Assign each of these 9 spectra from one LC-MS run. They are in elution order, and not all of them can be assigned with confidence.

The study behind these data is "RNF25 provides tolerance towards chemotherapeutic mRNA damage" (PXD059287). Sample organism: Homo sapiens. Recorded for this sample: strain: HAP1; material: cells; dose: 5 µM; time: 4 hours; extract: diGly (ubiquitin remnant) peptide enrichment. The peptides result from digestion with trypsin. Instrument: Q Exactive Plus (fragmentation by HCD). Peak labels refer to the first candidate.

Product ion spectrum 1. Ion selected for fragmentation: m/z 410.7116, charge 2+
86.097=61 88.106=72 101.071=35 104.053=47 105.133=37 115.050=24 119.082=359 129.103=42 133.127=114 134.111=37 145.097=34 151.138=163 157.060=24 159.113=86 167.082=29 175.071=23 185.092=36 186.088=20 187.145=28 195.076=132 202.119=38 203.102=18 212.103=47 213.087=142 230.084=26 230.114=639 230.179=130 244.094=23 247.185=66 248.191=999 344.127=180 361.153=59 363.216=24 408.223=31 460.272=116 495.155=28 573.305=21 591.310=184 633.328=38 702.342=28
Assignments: immonium Q at 101.071; immonium M at 104.053; y1-H2O at 133.127; y1-NH3 at 134.111; y1 at 151.138; a2 at 202.119; b2-H2O at 212.103; b2-NH3 at 213.087; b2 at 230.114; y2-H2O at 230.179; y2 at 248.191; b3-NH3 at 344.127; b3 at 361.153; y3 at 363.216; y4 at 460.272; y5-H2O at 573.305; y5 at 591.310; y6-NH3 at 702.342
Call: TQMPDPK(+4.03)
Probability: 99%
Close rivals: none
Species: Homo sapiens; Order taken from the database: T1-Q2

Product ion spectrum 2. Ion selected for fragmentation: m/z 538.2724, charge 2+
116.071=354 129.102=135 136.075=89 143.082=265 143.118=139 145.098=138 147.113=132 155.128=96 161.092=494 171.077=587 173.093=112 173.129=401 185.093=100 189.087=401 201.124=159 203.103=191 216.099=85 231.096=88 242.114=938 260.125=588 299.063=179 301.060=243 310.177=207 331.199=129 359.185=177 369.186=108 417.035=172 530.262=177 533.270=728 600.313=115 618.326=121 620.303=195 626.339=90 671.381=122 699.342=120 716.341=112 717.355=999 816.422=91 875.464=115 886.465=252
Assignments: a2 at 161.092; b2-H2O at 171.077; int(PS) at 185.093; b2 at 189.087; b3-H2O at 242.114; b3 at 260.125; y6^2 at 359.185; y4 at 533.270; y5 at 620.303; y6-H2O at 699.342; y6 at 717.355; y7 at 816.422
Call: TSAVPSPC[+125.0477]GK[+4.0251]
Probability: 80%
Close rivals: none

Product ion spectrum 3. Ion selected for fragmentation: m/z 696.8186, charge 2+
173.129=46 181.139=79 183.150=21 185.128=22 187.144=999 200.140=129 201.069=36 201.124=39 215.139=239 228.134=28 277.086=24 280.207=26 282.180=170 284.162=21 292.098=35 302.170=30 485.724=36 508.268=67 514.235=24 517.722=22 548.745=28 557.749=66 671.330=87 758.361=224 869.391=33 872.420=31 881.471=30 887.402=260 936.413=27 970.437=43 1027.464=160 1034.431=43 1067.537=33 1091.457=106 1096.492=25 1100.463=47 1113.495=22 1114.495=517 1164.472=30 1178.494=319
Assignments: int(LS-CO) at 173.129; y1 at 181.139; a2 at 187.144; int(LS) at 201.124; b2 at 215.139; int(M[+15.9949]E) at 277.086; y2 at 280.207; b3-H2O at 284.162; int(SGM[+15.9949]) at 292.098; b3 at 302.170; y7-CH4SO^2 at 485.724; y3 at 508.268; y7^2 at 517.722; y4 at 671.330; y5 at 758.361; y6-H2O at 869.391; y6 at 887.402; y7-CH4SO at 970.437; y8-CH4SO at 1027.464; y7 at 1034.431; y8 at 1091.457; y9-CH4SO at 1114.495; y9 at 1178.494
Call: TLSGM[+15.9949]ESYC[+125.0477]VR[+6.0201]
Probability: 90%
Close rivals: none
Species: Homo sapiens

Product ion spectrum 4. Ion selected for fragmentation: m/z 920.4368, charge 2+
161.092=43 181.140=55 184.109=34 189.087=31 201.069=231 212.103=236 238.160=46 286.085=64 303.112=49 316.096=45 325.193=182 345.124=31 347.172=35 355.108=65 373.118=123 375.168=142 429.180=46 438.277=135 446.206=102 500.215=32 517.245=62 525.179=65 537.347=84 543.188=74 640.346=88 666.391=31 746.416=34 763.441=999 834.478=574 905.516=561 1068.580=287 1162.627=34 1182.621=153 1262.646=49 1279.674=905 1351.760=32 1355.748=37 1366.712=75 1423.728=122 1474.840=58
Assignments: a2 at 161.092; y1 at 181.140; int(PN-CO) at 184.109; b2 at 189.087; int(PN) at 212.103; y2 at 238.160; int(C[+125.0477]G) at 286.085; int(SC[+125.0477]) at 316.096; y3 at 325.193; int(SC[+125.0477]G-H2O) at 355.108; int(SC[+125.0477]G) at 373.118; int(PNY) at 375.168; y4 at 438.277; int(PNYA) at 446.206; int(PNYAA) at 517.245; y5 at 537.347; b5-H2O at 543.188; y12^2 at 640.346; y6 at 666.391; y7-NH3 at 746.416; y7 at 763.441; y8 at 834.478; y9 at 905.516; y10 at 1068.580; y11 at 1182.621; y12-NH3 at 1262.646; y12 at 1279.674; y13 at 1366.712; y14 at 1423.728
Call: TSC[+125.0477]GSPNYAAPEVISGR[+6.0201]
Probability: 90%
Close rivals: none

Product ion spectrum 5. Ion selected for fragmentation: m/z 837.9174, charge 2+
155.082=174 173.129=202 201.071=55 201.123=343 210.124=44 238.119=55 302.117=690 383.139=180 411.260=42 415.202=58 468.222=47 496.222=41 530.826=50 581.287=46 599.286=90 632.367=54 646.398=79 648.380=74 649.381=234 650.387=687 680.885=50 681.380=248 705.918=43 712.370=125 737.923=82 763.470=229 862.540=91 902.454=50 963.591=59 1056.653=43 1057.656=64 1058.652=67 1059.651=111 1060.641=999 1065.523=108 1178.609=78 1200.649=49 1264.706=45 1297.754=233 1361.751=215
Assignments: b2 at 155.082; b3 at 383.139; b4 at 496.222; y8 at 902.454; y9 at 1065.523; y10 at 1178.609
Call: GPC[+125.0477]IIYNEDNGIIK picked at isotope +1
Probability: 85%
Close rivals: none
Species: Homo sapiens

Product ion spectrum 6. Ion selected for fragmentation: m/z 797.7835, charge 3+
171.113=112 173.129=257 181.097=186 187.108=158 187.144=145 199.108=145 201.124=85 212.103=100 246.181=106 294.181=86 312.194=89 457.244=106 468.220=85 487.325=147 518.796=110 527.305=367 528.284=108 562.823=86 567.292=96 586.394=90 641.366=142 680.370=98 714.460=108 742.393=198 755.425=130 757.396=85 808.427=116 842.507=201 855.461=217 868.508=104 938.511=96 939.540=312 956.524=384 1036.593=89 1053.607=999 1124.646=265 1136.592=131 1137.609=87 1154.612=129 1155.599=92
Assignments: int(GL) at 171.113; int(TP-H2O) at 181.097; a2 at 187.108; int(TP) at 199.108; int(PN) at 212.103; y2 at 246.181; int(ITP-H2O) at 294.181; int(ITP) at 312.194; b3 at 457.244; int(PNGAQ) at 468.220; y4 at 487.325; y10-NH3^2 at 518.796; y10^2 at 527.305; y11^2 at 562.823; int(PNGAQV) at 567.292; y5 at 586.394; y6 at 714.460; y8 at 842.507; b7 at 855.461; b8-H2O at 938.511; y9-NH3 at 939.540; y10-NH3 at 1036.593; y10 at 1053.607; y11 at 1124.646; b10-H2O at 1136.592; b10 at 1154.612
Call: N(+0.98)VK(+114.04)DGLITPTIAPNGAQVLQVK
Probability: 90%
Close rivals: none
Species: Homo sapiens; Order taken from the database: N1-K3, D4-I7, T8-T10, P13-N14, G15-A16, L19-Q20, V21-K22

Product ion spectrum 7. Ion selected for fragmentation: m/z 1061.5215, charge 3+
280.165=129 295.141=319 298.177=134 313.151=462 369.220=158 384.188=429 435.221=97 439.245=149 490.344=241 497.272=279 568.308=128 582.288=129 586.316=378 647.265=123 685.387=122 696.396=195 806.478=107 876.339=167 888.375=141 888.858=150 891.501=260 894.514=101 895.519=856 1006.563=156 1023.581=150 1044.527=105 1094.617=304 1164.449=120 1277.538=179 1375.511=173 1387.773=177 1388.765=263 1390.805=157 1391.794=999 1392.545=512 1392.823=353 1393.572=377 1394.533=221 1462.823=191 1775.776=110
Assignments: int(PSL-H2O) at 280.165; int(PSL) at 298.177; int(SQAP) at 384.188; y4 at 439.245; int(PSLAQ) at 497.272; y5-H2O at 568.308; y5 at 586.316; b6 at 647.265; y6 at 685.387; y13^2 at 696.396; b8 at 876.339; y8 at 895.519; y9-NH3 at 1006.563; y9 at 1023.581; y10 at 1094.617; b11 at 1164.449; b12 at 1277.538; y13 at 1391.794; b13 at 1392.545; y14 at 1462.823
Call: TPSTMENDSSNLDP(+15.99)SQAPSLAQPLVFSNSK(+4.03)
Probability: 80%
Close rivals: TPSTM(+15.99)ENDSSNLDPSQAPSLAQPLVFSNSK(+4.03) 10%
Species: Homo sapiens

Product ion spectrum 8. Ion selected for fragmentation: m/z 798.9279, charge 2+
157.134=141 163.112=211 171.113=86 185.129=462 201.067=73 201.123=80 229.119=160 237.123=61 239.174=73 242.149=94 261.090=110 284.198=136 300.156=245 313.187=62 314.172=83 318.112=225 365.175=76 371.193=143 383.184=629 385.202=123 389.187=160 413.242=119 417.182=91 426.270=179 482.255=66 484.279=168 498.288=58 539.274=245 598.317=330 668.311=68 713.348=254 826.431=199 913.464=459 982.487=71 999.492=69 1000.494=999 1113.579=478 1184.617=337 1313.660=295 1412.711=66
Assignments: a2 at 157.134; int(AV) at 171.113; b2 at 185.129; int(LS) at 201.123; int(VE) at 229.119; y2 at 242.149; b3 at 284.198; int(AVE) at 300.156; y3 at 313.187; int(EAL) at 314.172; int(AVEA) at 371.193; b4 at 413.242; y4 at 426.270; b5 at 484.279; y6 at 598.317; y7 at 713.348; y8 at 826.431; y9 at 913.464; y10-H2O at 982.487; y10 at 1000.494; y11 at 1113.579; y12 at 1184.617; y13 at 1313.660
Call: LAVEALSSLDGDLAGR(+10.01)
Probability: 99%
Close rivals: none
Species: Homo sapiens; Order taken from the database: L1-A2, G11-D12, G15-R16

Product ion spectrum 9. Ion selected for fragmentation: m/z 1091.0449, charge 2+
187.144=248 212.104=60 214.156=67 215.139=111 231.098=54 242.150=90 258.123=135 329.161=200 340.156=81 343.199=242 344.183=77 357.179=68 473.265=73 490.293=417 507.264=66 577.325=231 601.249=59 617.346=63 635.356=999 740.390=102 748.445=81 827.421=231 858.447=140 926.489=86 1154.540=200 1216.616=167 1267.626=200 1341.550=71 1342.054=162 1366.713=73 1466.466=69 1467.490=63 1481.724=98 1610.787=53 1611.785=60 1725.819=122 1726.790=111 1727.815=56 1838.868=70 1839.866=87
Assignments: a2 at 187.144; int(PN) at 212.104; int(LQ-CO) at 214.156; b2 at 215.139; int(LQ) at 242.150; b3 at 343.199; int(QLD) at 357.179; y4-NH3 at 473.265; y4 at 490.293; y5 at 577.325; y6 at 740.390; y7 at 827.421; y8 at 926.489; y9 at 1154.540; y10 at 1267.626; y12 at 1481.724; y15 at 1838.868; y15 iso1 at 1839.866
Call: TLQLDEDVLC[+125.0477]VSYSPNQK[+4.0251]
Probability: 90%
Close rivals: none
Species: Homo sapiens